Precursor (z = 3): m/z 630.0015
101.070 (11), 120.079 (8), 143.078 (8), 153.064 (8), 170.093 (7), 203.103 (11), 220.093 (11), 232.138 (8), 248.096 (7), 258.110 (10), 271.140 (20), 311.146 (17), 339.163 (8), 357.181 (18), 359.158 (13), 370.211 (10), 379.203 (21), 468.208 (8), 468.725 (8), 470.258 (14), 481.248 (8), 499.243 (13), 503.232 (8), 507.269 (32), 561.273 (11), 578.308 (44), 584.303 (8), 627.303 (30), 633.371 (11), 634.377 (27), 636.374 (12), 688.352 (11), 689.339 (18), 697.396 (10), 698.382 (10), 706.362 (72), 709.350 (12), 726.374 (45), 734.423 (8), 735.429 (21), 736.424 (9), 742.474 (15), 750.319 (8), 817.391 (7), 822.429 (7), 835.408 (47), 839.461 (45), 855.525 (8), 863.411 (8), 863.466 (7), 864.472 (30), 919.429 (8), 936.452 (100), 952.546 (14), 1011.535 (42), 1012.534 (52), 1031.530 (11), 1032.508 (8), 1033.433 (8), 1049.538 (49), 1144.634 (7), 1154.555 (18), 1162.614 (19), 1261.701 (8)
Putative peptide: AAQVEQVLLTEQAQFGR, probability 99%
Modifications: none | Chemical formula: C82H134N24O27 | Theoretical neutral mass: 1886.9850 Da | Matched intensity: 66% | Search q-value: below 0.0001 | Order taken from the database: A1-Q3, G16-R17
Fragment annotation: imm(Q) = 101.07, imm(F) = 120.08, y2 = 232.14, int. EQ = 258.11, b3 = 271.14, int. TEQ = 359.16, b4 = 370.21, y3 = 379.20, y8^2 = 468.73, int. EQVL = 470.26, b5-18 = 481.25, b5 = 499.24, y4 = 507.27, y5-17 = 561.27, y5 = 578.31, b6 = 627.30, y6-17 = 689.34, a7 = 698.38, y6 = 706.36, b7-17 = 709.35, b7 = 726.37, y7-18 = 817.39, b8-17 = 822.43, y7 = 835.41, b8 = 839.46, y15-18^2 = 864.47, y8-17 = 919.43, y8 = 936.45, b9 = 952.55, y9-18 = 1031.53, y9-17 = 1032.51, y9 = 1049.54, y10 = 1162.61, y11 = 1261.70

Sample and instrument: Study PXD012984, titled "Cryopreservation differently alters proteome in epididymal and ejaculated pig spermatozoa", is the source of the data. The sample material stems from Sus scrofa domesticus. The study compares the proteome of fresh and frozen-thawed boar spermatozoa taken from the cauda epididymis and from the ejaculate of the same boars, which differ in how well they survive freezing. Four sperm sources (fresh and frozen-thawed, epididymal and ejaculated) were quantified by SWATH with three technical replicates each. Experimental condition: material: spermatozoa. Cleaved with trypsin. The spectra were recorded on TripleTOF 5600.